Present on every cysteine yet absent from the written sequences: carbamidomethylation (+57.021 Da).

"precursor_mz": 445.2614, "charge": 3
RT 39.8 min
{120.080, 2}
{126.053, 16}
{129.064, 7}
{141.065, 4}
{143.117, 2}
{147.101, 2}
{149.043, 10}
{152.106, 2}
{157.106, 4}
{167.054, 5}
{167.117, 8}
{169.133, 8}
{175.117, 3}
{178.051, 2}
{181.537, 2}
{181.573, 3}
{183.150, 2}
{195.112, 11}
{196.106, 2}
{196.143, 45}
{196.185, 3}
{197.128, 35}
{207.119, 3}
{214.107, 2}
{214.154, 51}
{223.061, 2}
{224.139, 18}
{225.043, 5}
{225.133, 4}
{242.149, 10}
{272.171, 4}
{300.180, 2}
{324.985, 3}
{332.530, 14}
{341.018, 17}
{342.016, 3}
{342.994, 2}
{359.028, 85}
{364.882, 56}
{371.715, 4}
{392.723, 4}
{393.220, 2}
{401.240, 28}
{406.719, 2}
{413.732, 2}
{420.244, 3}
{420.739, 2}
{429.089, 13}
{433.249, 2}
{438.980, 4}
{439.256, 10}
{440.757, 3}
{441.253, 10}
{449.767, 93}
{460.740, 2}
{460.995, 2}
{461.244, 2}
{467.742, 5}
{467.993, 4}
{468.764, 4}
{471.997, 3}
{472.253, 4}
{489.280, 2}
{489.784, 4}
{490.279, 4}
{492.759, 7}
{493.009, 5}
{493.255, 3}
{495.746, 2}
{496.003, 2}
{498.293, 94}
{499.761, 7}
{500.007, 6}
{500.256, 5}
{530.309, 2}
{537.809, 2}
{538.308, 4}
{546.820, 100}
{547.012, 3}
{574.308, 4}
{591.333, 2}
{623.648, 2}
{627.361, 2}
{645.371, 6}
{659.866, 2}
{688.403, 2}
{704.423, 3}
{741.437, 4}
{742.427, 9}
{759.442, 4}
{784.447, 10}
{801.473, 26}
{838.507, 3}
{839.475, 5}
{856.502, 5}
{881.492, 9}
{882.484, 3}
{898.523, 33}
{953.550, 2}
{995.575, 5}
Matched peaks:
ion	m/z
y1	175.117
y2	272.171
y4	591.333
y5	704.423
y6	801.473
y6++	401.240
y7	898.523
y7++	449.767
y8	995.575
y8++	498.293
y8+++	332.530
y9++	546.820
y9+++	364.882
b2	242.149
y1-H2O	157.106
y4-NH3	574.308
y6-NH3	784.447
y6-NH3++	392.723
y7-NH3	881.492
y7-NH3++	441.253
y8-NH3++	489.784
y9-NH3++	538.308
b2-H2O	224.139
a2	214.154
prec-H2O+++	439.256
internal PP-CO	167.117
internal PP	195.112
internal PLYR	530.309
internal PPLYR	627.361
Proposed peptides: {"QLPPPPLYRPR": "99%"}
Precursor mass error: -3.2 ppm
Bonds covered: 8 of 10
Protein match: Opiorphin prepropeptide (OPRPN, Q99935)
Organism: Homo sapiens
Neutral mass: 1332.762 Da
Order not shown by the fragments: Q1-L2, Y8-R9

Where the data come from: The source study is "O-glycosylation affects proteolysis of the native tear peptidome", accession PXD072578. Sample: Homo sapiens. Endogenous (native) tear fluid peptides were profiled to characterise circulating O-glycopeptides and how O-glycan proximity affects proteolytic cleavage. Tear fluid from two individual donors and one pooled sample was analysed label-free without enzymatic digestion. Sample details: material: tear fluid; extract: endogenous peptides (10 kDa filtrate). No digest: the peptides were measured without adding a protease. Mass spectrometer Orbitrap Eclipse, fragmentation HCD.